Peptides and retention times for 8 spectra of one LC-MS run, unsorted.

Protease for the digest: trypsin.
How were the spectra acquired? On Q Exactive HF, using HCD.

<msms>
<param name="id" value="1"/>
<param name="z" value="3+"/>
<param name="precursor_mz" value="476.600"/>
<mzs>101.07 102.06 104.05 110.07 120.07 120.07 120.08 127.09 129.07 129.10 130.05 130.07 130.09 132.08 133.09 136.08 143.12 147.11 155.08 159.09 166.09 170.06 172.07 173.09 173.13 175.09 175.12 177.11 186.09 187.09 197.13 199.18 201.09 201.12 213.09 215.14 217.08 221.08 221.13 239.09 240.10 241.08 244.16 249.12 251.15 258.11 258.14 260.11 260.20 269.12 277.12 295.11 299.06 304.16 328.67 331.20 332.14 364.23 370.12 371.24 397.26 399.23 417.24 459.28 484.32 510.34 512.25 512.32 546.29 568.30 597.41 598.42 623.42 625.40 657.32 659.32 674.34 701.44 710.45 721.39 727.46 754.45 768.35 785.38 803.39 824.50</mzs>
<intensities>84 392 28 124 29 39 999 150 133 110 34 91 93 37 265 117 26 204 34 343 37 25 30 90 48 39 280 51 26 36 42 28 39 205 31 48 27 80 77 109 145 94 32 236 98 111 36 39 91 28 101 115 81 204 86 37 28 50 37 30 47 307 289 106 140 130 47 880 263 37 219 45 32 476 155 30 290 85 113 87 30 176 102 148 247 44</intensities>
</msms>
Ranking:
1. RLELIEQEIER: 99%
Matched peaks:
* 175.12 = y1
* 304.16 = y2
* 417.24 = y3
* 546.29 = y4
* 674.34 = y5
* 803.39 = y6
* 399.23 = b3
* 512.32 = b4
* 625.40 = b5
* 754.45 = b6
* 657.32 = y5-NH3
* 328.67 = y5-H2O^2
* 785.38 = y6-H2O
* 127.09 = b2-NH3^2
* 371.24 = a3
* 484.32 = a4
* 597.41 = a5
* 101.07 = imm. Q
* 102.06 = imm. E
Probable second peptide in the scan: FEEAENSLLHLK [z=3] - y1 147.11, y2 260.20, b2 277.12, y3 397.26, y4 510.34, y6 710.45, y7 824.50
tR = 90.9 min

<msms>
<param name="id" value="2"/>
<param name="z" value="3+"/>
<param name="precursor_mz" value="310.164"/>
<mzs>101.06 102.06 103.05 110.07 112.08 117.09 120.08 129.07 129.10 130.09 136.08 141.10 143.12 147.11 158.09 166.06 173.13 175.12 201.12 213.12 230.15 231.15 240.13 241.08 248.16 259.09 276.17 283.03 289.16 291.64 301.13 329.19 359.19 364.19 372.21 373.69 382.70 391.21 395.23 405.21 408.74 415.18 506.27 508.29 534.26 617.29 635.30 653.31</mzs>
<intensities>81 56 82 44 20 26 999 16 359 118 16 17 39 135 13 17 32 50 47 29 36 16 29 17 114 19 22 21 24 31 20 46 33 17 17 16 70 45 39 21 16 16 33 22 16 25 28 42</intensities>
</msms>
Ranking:
1. FKEEFTK: 99%
Matched peaks:
* 147.11 = y1
* 248.16 = y2
* 395.23 = y3
* 653.31 = y5
* 391.21 = y6^2
* 276.17 = b2
* 405.21 = b3
* 534.26 = b4
* 129.10 = y1-H2O
* 130.09 = y1-NH3
* 230.15 = y2-H2O
* 506.27 = y4-H2O
* 635.30 = y5-H2O
* 382.70 = y6-NH3^2
* 241.08 = EE-H2O internal
* 259.09 = EE internal
* 102.06 = imm. E
* 120.08 = imm. F
tR = 35.2 min

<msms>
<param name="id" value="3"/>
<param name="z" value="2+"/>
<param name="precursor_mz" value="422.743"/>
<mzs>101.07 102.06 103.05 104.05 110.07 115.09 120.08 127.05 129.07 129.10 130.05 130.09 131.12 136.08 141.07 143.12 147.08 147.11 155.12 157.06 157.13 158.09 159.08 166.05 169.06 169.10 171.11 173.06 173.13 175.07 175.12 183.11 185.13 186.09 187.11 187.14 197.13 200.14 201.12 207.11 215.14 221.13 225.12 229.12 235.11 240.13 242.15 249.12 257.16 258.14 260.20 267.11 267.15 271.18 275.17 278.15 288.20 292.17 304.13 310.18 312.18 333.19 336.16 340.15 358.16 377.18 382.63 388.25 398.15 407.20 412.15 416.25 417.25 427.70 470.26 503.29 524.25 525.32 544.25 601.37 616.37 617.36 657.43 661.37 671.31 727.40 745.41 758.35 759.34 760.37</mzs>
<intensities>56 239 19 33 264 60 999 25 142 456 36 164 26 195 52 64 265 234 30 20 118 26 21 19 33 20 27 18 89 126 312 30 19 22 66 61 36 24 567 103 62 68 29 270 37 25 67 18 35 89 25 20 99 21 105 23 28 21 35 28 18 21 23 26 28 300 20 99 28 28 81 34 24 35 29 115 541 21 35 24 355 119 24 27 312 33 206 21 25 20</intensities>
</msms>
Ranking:
1. VELDLQK: 99%
Matched peaks:
* 147.11 = y1
* 275.17 = y2
* 388.25 = y3
* 503.29 = y4
* 616.37 = y5
* 745.41 = y6
* 229.12 = b2
* 129.10 = y1-H2O
* 130.09 = y1-NH3
* 257.16 = y2-H2O
* 258.14 = y2-NH3
* 727.40 = y6-H2O
* 201.12 = a2
* 340.15 = ELD-H2O internal
* 358.16 = ELD internal
* 470.26 = LDLQ internal
* 101.07 = imm. Q
* 102.06 = imm. E
Probable second peptide in the scan: SSFFSDR [z=2] - b2 175.07, y1 175.12, y3 377.18, y4 524.25, y5 671.31, y6 758.35
tR = 51.9 min

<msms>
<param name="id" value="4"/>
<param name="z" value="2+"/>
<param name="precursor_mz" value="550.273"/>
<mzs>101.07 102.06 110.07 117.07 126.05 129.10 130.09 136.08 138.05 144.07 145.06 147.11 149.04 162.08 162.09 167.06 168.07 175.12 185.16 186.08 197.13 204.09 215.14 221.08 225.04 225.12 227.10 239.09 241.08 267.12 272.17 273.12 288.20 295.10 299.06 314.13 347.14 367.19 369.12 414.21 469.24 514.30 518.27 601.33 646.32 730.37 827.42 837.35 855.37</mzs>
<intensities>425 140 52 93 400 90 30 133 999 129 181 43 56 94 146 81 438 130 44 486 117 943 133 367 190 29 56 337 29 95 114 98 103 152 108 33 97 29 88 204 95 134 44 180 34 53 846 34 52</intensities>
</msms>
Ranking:
1. SGQPESPELR: 99%
Matched peaks:
* 175.12 = y1
* 288.20 = y2
* 514.30 = y4
* 601.33 = y5
* 730.37 = y6
* 827.42 = y7
* 414.21 = y7^2
* 145.06 = b2
* 273.12 = b3
* 469.24 = y8-H2O^2
* 117.07 = a2
* 314.13 = PES internal
* 101.07 = imm. Q
* 102.06 = imm. E
tR = 30.1 min

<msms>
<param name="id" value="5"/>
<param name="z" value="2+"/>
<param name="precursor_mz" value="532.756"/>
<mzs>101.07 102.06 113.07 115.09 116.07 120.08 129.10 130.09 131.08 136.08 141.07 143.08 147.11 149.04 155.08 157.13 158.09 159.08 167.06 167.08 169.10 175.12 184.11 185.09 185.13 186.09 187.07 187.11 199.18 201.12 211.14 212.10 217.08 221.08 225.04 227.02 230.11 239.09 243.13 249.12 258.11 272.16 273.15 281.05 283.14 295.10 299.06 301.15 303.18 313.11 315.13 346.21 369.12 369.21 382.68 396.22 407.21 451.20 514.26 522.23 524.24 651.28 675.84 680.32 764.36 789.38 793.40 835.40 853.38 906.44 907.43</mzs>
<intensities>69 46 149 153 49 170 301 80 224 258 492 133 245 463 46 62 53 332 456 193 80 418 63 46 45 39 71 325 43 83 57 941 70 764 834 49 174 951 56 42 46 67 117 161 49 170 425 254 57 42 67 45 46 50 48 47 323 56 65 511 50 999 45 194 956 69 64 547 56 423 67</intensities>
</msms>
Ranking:
1. GTAALEDTMR: 99%
Matched peaks:
* 175.12 = y1
* 407.21 = y3
* 522.23 = y4
* 651.28 = y5
* 764.36 = y6
* 382.68 = y6^2
* 835.40 = y7
* 906.44 = y8
* 159.08 = b2
* 230.11 = b3
* 301.15 = b4
* 158.09 = y1-NH3
* 141.07 = b2-H2O
* 212.10 = b3-H2O
* 283.14 = b4-H2O
* 396.22 = b5-H2O
* 131.08 = a2
* 273.15 = a4
* 524.24 = precursor-NH3^2
* 115.09 = AA-CO internal
* 143.08 = AA internal
* 157.13 = AL-CO internal
* 185.13 = AL internal
* 217.08 = DT internal
* 243.13 = LE internal
* 102.06 = imm. E
tR = 44.4 min

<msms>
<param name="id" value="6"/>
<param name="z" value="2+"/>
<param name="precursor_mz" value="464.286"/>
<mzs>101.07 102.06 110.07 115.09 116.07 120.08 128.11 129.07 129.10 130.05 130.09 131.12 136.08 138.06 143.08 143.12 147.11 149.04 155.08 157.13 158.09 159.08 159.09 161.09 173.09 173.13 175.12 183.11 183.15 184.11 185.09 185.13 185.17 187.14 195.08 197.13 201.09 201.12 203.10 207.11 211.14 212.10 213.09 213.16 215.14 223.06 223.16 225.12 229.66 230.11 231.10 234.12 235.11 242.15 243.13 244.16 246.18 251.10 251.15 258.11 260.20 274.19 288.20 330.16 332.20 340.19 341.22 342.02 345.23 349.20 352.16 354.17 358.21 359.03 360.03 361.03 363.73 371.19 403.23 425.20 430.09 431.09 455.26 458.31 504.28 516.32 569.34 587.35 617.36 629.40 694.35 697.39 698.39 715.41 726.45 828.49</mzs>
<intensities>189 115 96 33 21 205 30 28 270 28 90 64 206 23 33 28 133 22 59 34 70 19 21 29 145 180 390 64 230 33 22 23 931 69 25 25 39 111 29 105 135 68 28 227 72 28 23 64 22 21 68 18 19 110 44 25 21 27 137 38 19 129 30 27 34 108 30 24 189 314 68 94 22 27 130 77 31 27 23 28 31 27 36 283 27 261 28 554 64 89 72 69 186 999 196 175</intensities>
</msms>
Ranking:
1. VLQELAVR: 99%
Matched peaks:
* 175.12 = y1
* 274.19 = y2
* 345.23 = y3
* 458.31 = y4
* 229.66 = y4^2
* 587.35 = y5
* 715.41 = y6
* 358.21 = y6^2
* 828.49 = y7
* 213.16 = b2
* 341.22 = b3
* 158.09 = y1-NH3
* 569.34 = y5-H2O
* 698.39 = y6-NH3
* 349.20 = y6-H2O^2
* 185.17 = a2
* 157.13 = LA-CO internal
* 185.13 = LA internal
* 215.14 = EL-CO internal
* 225.12 = EL-H2O internal
* 230.11 = QE-CO internal
* 242.15 = LQ internal
* 243.13 = EL internal
* 258.11 = QE internal
* 371.19 = LQE internal
* 101.07 = imm. Q
* 102.06 = imm. E
tR = 62.7 min

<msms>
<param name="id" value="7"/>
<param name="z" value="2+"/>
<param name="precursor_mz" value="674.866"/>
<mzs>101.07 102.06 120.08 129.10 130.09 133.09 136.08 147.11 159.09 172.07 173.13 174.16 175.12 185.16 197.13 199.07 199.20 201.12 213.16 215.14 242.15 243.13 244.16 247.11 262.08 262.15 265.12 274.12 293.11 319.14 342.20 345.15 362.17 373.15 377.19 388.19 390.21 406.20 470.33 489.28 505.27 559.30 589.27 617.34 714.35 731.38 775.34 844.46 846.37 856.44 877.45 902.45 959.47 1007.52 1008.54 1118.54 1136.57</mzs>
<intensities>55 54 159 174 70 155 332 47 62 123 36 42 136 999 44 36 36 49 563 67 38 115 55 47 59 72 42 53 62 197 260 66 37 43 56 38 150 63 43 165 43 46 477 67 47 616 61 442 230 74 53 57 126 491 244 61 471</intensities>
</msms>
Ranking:
1. VLEYLNQVQSR: 99%
Matched peaks:
* 175.12 = y1
* 262.15 = y2
* 390.21 = y3
* 489.28 = y4
* 617.34 = y5
* 731.38 = y6
* 844.46 = y7
* 1007.52 = y8
* 1136.57 = y9
* 213.16 = b2
* 342.20 = b3
* 505.27 = b4
* 714.35 = y6-NH3
* 185.16 = a2
* 215.14 = LE-CO internal
* 243.13 = LE internal
* 265.12 = EY-CO internal
* 293.11 = EY internal
* 388.19 = LEY-H2O internal
* 406.20 = LEY internal
* 101.07 = imm. Q
* 102.06 = imm. E
* 136.08 = imm. Y
tR = 79.3 min

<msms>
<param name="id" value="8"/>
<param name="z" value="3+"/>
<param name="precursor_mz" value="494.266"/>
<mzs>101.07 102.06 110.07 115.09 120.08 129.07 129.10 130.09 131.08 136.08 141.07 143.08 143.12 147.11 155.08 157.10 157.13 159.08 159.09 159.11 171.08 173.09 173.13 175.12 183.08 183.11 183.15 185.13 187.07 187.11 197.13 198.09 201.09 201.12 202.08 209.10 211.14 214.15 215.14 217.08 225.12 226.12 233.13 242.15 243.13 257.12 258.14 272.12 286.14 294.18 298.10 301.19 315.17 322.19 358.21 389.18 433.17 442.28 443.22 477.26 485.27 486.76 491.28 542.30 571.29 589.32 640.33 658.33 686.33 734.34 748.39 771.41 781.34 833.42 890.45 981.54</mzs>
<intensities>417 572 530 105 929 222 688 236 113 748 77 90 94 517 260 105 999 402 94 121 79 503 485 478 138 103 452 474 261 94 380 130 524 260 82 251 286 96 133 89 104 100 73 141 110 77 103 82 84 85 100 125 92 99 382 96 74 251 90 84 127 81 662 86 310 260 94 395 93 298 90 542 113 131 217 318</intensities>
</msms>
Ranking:
1. LAEADPILYHGPGK: 99%
Matched peaks:
* 147.11 = y1
* 301.19 = y3
* 358.21 = y4
* 658.33 = y6
* 771.41 = y7
* 981.54 = y9
* 491.28 = y9^2
* 185.13 = b2
* 129.10 = y1-H2O
* 130.09 = y1-NH3
* 187.11 = y2-NH3
* 640.33 = y12-NH3^2
* 157.13 = a2
* 272.12 = AEA internal
* 102.06 = imm. E
* 110.07 = imm. H
* 136.08 = imm. Y
tR = 74.2 min